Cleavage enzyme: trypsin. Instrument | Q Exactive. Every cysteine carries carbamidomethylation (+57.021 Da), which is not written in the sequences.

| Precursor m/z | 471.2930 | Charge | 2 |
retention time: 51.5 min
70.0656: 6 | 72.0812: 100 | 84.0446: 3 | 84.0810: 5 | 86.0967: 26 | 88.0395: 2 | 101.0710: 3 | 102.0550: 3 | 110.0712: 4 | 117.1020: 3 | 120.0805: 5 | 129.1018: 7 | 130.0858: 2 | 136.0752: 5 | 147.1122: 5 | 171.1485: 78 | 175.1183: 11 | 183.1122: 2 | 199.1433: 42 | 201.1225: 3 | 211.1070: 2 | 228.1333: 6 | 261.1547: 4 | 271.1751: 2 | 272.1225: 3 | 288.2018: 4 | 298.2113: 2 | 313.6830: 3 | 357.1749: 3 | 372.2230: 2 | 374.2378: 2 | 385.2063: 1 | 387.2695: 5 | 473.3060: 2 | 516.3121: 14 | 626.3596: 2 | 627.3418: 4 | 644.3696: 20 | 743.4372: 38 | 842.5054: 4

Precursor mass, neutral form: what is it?
First m/z − 1.00728, then × 2: 940.571 Da.

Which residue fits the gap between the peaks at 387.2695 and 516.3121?
The gap is 129.0426, which matches glutamate (E), residue mass 129.0426.

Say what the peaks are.
m/z 175.1183: y1
m/z 288.2018: y2
m/z 387.2695: y3
m/z 516.3121: y4
m/z 644.3696: y5
m/z 743.4372: y6
m/z 372.2230: y6++
m/z 842.5054: y7
m/z 199.1433: b2
m/z 298.2113: b3
m/z 271.1751: y2-NH3
m/z 626.3596: y5-H2O
m/z 627.3418: y5-NH3
m/z 313.6830: y5-H2O++
m/z 171.1485: a2
m/z 228.1333: int VQ
m/z 357.1749: int VQE
m/z 72.0812: immonium V
m/z 84.0446: immonium E-H2O
m/z 86.0967: immonium L/I
m/z 101.0710: immonium Q
m/z 102.0550: immonium E

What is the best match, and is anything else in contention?
VVVQEVLR
Reliability: 0.99

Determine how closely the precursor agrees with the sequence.
m/z calculated: 471.2926. Resulting error: +0.9 ppm.

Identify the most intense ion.
The ion at m/z 72.0812 is immonium V, corresponding to the immonium ion of valine.